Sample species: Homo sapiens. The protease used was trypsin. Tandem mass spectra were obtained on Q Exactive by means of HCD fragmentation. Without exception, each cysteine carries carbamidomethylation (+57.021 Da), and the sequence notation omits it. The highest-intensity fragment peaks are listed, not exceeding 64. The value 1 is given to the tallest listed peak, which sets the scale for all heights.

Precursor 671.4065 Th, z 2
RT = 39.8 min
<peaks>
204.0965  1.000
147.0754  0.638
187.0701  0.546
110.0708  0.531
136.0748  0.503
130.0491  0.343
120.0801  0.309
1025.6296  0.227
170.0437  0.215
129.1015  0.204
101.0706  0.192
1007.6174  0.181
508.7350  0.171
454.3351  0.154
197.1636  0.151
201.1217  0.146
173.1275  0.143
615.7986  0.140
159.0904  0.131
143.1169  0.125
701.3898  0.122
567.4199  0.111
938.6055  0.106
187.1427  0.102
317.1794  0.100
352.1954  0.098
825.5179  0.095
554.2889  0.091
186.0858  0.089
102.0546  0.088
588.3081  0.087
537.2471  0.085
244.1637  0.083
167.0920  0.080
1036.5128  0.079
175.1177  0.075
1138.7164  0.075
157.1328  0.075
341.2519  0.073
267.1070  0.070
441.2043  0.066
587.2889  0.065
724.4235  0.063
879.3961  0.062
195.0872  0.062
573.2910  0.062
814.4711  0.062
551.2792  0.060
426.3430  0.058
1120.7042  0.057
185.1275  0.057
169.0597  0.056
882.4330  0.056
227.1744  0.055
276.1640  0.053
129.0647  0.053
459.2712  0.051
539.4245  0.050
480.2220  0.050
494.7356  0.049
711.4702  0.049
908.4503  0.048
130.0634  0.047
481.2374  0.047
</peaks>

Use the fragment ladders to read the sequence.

Precursor at m/z 671.4065 and 2+, hence neutral mass 1340.798 Da.

y ions read from the C-terminal end; the starting point is water plus a proton (19.018):
y1 147.0754: +128.0576 = Q
y2 204.0965: +57.0211 = G
y3 317.1794: +113.0829 = L/I
End of the y ladder to MH+: 1024.63 = an unassigned stretch

b series (read from the N-terminus; start 1.007, a proton):
b(n) 341.2519: +340.2446 = an unassigned stretch
b(n) 454.3351: +113.0832 = L/I
b(n) 567.4199: +113.0848 = L/I
b(n) 711.4702: +144.0503 = a gap that fits G + S (order open)
b(n) 825.5179: +114.0477 = possibly N, or G + G
b(n) 938.6055: +113.0876 = L/I
b(n) 1025.6296: +87.0241 = S
b(n) 1138.7164: +113.0868 = L/I
What is left from the last b ion to MH+ less water: 185.08 = a gap that fits A + N, or G + Q (order open)

So far the sequence reads <340.2446>LL<144.0503><114.0477>LSLGQ, with masses in place of the unread parts. L is written for L/I.

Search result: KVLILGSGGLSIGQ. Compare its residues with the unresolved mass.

340.2446 = KVL (calculated 340.247)
144.0503 = GS (calculated 144.053)
114.0477 = GG (calculated 114.043)
The whole peptide comes to 1340.803 Da, against 1340.798 measured.

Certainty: 99%
Identified fragments:
101.0706 → Imm-Q
129.0647 → y(1)-H2O
130.0491 → y(1)-NH3
147.0754 → y(1)
173.1275 → internal LS-CO
186.0858 → y(2)-H2O
187.0701 → y(2)-NH3
201.1217 → internal LS
204.0965 → y(2)
227.1744 → internal LI
317.1794 → y(3)
341.2519 → b(3)
426.3430 → a(4)
454.3351 → b(4)
539.4245 → a(5)
567.4199 → b(5)
711.4702 → b(7)
825.5179 → b(9)
938.6055 → b(10)
1007.6174 → b(11)-H2O
1025.6296 → b(11)
1120.7042 → b(12)-H2O
1138.7164 → b(12)